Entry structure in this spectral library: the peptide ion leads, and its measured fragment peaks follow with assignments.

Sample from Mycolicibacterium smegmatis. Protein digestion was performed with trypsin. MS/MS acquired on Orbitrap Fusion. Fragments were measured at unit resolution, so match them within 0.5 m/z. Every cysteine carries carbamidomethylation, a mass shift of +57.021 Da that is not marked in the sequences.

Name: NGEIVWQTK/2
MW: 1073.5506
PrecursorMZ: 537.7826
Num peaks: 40
130.1 188 y1-NH3
141.1 175
144.1 278 a2
149.0 209
159.1 280 imm W
172.1 512 b2
175.1 240
185.1 206
187.1 174
213.2 204
215.1 212
232.2 165
242.2 174
248.2 293 y2
281.1 208
283.2 267 b3-H2O
284.1 450 b3-NH3
299.1 368
300.1 431
301.1 999 b3
315.3 315
351.3 201
358.2 259 y3-H2O
359.2 368 y3-NH3
376.2 329 y3
414.2 236 b4
415.1 229
416.2 454
486.2 186
527.3 178
562.4 917 y4
661.4 825 y5
662.5 266 y5 13C
701.4 168
703.3 240
774.5 436 y6
775.4 240 y6 13C
776.4 167
903.6 165 y7
970.5 193
Assignment confidence: very strong, 99%

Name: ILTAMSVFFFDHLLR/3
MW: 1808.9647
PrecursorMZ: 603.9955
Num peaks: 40
120.2 111 imm F
127.1 118
145.1 242 y2^2
159.1 201
173.1 338
175.2 303 y1
187.1 140
197.2 90
199.2 999 a2
200.2 108
219.2 165
227.2 381 b2
267.2 127
268.2 140
272.1 119
288.3 121 y2
300.2 145 a3
341.2 128
373.2 155
391.2 87
401.4 167 y3
474.2 149 y7^2
519.3 159
538.4 716 y4
539.3 216 y4 13C
548.0 296 y8^2
590.4 115
641.1 130 y10^2
653.4 266 y5
719.4 104
800.5 464 y6
801.4 172 y6 13C
947.6 601 y7
948.5 265 y7 13C
1094.6 889 y8
1095.6 468 y8 13C
1193.7 198 y9
1194.7 100 y9 13C
1280.7 308 y10
1281.7 221 y10 13C
Assignment confidence: very strong, 99%

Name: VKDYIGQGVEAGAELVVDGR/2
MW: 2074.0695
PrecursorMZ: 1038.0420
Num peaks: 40
129.2 280
130.1 131
136.0 92 imm Y
171.1 91
175.2 206 y1
185.2 90
186.2 78
228.2 157 b2
232.1 539 y2
244.2 163
258.1 85
272.1 165
279.2 85
343.2 145 b3
347.2 116 y3
387.3 96
392.2 108
435.2 127
446.2 102 y4
448.2 147
448.9 105
478.3 116 a4
545.3 93 y5
592.3 80
734.6 78
814.2 999
815.1 153
858.3 79
904.8 86
915.5 182 y9
916.5 90 y9 13C
986.5 98 y10
1029.7 101
1089.6 149 b10
1115.6 114 y11
1116.7 92 y11 13C
1182.7 79
1271.7 177 y13
1272.8 166 y13 13C
1456.7 107 y15
Assignment confidence: very strong, 99%